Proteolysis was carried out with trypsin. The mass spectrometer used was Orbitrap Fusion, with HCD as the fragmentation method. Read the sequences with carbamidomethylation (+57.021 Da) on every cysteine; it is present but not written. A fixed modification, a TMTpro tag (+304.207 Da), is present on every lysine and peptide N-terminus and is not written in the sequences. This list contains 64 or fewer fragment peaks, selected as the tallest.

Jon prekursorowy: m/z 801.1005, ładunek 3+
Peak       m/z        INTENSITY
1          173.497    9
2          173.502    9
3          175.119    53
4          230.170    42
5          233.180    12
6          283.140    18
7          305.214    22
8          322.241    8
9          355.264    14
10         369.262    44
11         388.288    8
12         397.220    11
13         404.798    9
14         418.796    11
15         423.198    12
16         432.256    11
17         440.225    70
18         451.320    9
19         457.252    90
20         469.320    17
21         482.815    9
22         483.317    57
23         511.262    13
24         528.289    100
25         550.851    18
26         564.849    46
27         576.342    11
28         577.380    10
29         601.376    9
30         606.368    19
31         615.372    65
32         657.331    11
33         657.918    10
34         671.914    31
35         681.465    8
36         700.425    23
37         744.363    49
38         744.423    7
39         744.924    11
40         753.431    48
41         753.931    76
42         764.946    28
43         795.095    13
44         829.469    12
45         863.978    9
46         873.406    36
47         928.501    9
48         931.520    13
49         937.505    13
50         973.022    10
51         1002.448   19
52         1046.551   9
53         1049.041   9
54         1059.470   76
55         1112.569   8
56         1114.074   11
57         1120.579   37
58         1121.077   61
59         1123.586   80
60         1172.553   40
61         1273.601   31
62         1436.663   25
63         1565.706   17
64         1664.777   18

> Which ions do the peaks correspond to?
175.119 y1+ +R | 457.252 y4+ +PGQ | 528.289 y5+ +A | 657.331 y6+ +E | 744.363 y7+ +S | 873.406 y8+ +E | 1002.448 y9+ +E | 1059.470 y10+ +G | 1172.553 y11+ +L | 1273.601 y12+ +T | 1436.663 y13+ +Y | 1565.706 y14+ +E | 1664.777 y15+ +V | 369.262 b1++ +K | 418.796 b2++ +V | 483.317 b3++ +E | 564.849 b4++ +Y | 615.372 b5++ +T | 671.914 b6++ +L | 700.425 b7++ +G | 764.946 b8++ +E | 829.469 b9++ +E | 937.505 b11++ +SE | 973.022 b12++ +A | 440.225 y4-NH3+ | 511.262 y5-NH3+ | 606.368 b5-H2O++ | 863.978 b10-H2O++ | 928.501 b11-H2O++ | 795.095 parent-H2O+++ | 283.140 PGQ internal | 305.214 tag ion

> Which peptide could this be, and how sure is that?
  KVEYTLGEESEAPGQR (0.99)

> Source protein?
Eukaryotic translation initiation factor 4 gamma 1 (Eif4g1, D3ZU13), residues 1420 to 1435; it is shared, with other genes numbering 2.

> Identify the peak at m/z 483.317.
m/z 483.317 is assigned as b3++, that is, the first 3 residues (KVE), charge 2+.

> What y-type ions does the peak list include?
y1, y4, y5, y6, y7, y8, y9, y10, y11, y12, y13, y14 and y15.

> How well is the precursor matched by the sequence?
The error is +0.6 ppm relative to the theoretical m/z of 801.1000.